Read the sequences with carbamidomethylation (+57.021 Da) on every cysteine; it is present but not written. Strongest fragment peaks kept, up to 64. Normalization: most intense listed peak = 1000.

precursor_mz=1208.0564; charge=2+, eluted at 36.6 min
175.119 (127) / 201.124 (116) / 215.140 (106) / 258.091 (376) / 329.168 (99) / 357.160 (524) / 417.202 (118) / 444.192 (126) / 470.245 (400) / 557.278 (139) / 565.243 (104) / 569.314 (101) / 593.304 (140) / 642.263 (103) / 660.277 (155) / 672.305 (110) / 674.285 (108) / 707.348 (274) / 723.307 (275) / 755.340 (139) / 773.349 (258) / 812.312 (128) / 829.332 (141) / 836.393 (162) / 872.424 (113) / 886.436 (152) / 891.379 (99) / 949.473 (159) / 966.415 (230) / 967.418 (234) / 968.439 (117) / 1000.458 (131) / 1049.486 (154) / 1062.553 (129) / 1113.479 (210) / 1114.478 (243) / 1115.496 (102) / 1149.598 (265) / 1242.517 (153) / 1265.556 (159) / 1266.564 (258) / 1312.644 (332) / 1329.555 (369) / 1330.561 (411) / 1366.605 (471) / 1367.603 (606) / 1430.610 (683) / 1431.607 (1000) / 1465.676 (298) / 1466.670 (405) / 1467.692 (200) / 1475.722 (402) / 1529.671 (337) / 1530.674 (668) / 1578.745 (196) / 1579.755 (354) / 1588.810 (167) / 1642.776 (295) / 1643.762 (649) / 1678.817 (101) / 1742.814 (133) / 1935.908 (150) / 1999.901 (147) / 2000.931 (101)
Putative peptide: ITDSPCVLVTSEFGWSANM[+15.9949]ER (99%)
Modifications: oxidation on M19
Chemical formula: C103H159N27O36S2
Calculated monoisotopic mass: 2414.0882 Da
Mass error: +4.1 ppm
Bond coverage: 13 of 20
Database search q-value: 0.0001
Measured neutral mass: 2414.098 Da
Stretches of unproven order: I1-T2, D3-S4, P5-C6, G14-W15, S16-A17, N18-E20
Interpreted peaks: y(12) isotope at 1431.607, y(12) at 1430.610, y(12)-64 isotope at 1367.603, internal-PCV at 357.160, y(12)-64 at 1366.605, y(11) isotope at 1330.561, y(13)-64 isotope at 1466.670, internal-PCVL at 470.245, y(11) at 1329.555, y(13) at 1529.671, y(13)-64 at 1465.676, y(14) at 1642.776, y(6) at 723.307, b(7) at 773.349, y(9) isotope at 1114.478, y(8) isotope at 967.418, y(8) at 966.415, y(9) at 1113.479, y(11)-64 at 1265.556, y(9)-64 at 1049.486, y(10) at 1242.517, b(8) at 886.436, b(7)-18 at 755.340, y(1) at 175.119, internal-SPCV at 444.192, b(4) at 417.202, b(6) at 674.285, b(2) at 215.140, y(4) at 565.243, internal-PCVLV at 569.314, y(7)-18 at 891.379

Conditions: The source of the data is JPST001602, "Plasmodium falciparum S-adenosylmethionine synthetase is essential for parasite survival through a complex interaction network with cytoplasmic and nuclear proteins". The sample: organism: Plasmodium falciparum; strain: NF54; extract: streptavidin pull-down of biotinylated proteins; method: nanoLC-MS/MS Orbitrap Exploris 480 DDA positive mode. Protein cleavage by trypsin. Fragmentation type: HCD.